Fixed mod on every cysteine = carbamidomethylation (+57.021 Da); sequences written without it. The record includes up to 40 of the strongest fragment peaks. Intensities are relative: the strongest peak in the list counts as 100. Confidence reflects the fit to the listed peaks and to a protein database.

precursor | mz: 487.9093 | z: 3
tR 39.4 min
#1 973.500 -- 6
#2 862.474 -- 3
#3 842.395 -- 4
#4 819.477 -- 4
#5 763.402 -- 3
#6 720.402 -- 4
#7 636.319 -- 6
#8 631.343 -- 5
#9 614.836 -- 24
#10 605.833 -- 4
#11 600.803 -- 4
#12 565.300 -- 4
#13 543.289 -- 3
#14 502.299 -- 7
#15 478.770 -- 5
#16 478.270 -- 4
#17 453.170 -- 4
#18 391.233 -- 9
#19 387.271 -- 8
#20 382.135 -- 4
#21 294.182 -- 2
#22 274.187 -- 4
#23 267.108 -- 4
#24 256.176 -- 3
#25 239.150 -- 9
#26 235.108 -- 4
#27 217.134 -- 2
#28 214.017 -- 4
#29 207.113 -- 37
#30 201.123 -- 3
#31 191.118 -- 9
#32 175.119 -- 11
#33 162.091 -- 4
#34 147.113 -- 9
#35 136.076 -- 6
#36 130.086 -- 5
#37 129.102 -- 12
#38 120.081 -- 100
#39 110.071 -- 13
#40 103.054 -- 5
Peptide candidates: unidentified
Measured neutral mass: 1460.706 Da

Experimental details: Organism(s): Dreissena polymorpha. The peptides come from proteins digested with trypsin. Recorded on Q Exactive HF.